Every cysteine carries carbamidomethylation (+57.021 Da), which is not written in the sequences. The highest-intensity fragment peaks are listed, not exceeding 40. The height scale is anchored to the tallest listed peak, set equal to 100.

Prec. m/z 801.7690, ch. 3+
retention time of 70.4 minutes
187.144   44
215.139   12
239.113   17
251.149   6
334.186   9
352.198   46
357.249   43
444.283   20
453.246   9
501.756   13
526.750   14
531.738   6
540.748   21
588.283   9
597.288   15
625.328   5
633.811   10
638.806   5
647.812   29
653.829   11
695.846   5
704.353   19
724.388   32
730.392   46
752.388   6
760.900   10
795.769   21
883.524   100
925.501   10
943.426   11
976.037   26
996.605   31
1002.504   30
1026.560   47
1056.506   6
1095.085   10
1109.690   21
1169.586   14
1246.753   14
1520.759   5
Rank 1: TLHTTASNW(diox)LHLIPQTLSPLK
Conf.: good
Mods: dioxidation on W9 | Molecular formula: C109H175N29O32 | Mass error: -4.4 ppm | Precursor neutral mass: 2402.285 Da
Interpreted peaks: 187.144 [a2]; 215.139 [b2]; 239.113 [internal-HT]; 251.149 [internal-LH]; 334.186 [b3-H2O]; 352.198 [b3]; 357.249 [y3]; 444.283 [y4]; 453.246 [b4]; 625.328 [b6]; 638.806 [b11-H2O 2+]; 647.812 [b11 2+]; 695.846 [b12-NH3 2+]; 704.353 [b12 2+]; 730.392 [y19 3+]; 752.388 [b13-NH3 2+]; 760.900 [b13 2+]; 795.769 [parent-H2O 3+]; 883.524 [y8]; 925.501 [y16 2+]; 976.037 [y17 2+]; 996.605 [y9]; 1026.560 [y18 2+]; 1095.085 [y19 2+]; 1109.690 [y10]; 1246.753 [y11]

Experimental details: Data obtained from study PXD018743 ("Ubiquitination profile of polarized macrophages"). Sample source (organism): Mus musculus. Sample details: material: macrophages; treatment: vehicle (PBS); extract: K-ε-GG ubiquitin remnant peptide enrichment. For digestion, trypsin was used. For these measurements the instrument was Q Exactive and fragmentation was done by HCD.